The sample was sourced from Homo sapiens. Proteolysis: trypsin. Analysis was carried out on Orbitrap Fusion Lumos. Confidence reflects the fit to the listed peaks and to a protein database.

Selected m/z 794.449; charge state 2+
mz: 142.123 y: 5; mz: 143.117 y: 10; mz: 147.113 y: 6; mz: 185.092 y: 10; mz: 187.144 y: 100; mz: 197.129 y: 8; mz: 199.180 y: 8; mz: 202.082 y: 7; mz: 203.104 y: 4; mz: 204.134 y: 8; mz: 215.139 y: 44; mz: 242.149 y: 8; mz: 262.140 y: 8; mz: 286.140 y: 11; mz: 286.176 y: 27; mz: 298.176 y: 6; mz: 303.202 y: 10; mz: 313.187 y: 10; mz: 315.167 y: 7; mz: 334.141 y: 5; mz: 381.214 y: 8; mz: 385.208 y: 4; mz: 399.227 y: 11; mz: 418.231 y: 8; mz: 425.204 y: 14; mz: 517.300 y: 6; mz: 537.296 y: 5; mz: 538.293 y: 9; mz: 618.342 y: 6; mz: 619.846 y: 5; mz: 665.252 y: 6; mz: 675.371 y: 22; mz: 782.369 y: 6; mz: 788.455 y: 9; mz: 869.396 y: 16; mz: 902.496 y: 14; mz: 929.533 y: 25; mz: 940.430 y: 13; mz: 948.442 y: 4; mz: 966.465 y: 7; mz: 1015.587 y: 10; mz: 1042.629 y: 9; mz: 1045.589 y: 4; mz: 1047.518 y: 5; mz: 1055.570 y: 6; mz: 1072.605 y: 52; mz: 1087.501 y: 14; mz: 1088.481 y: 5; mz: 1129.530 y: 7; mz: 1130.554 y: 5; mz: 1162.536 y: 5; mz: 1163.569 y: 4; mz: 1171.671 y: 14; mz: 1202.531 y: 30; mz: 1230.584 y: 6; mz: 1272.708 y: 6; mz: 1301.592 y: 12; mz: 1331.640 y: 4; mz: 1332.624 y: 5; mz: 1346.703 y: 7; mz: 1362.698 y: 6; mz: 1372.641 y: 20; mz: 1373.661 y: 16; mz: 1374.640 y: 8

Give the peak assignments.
[(147.11, "y1 +K"), (204.13, "y2 +G"), (303.20, "y3 +V"), (418.23, "y4 +D"), (517.30, "y5 +V"), (618.34, "y6 +T"), (675.37, "y7 +G"), (788.46, "y8 +I"), (902.50, "y9 +N"), (1015.59, "y10 +L"), (1072.61, "y11 +G"), (1171.67, "y12 +V"), (1272.71, "y13 +T"), (215.14, "b2 +IT"), (286.18, "y3-NH3"), (1055.57, "y11-NH3"), (197.13, "b2-H2O"), (298.18, "b3-H2O"), (399.23, "b4-H2O"), (187.14, "a2"), (185.09, "int. TT-H2O"), (203.10, "int. TT")]

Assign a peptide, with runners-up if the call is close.
ITTTVGLNIGTVDVGK
Certainty: 99%
Further peaks fit a co-eluting peptide: TIAVDFASEDIYDK, charge 2, m/z 793.88; its peaks: y2 262.14, y3 425.20, y7 869.40, y8 940.43, y9 1087.50, y10 1202.53, y11 1301.59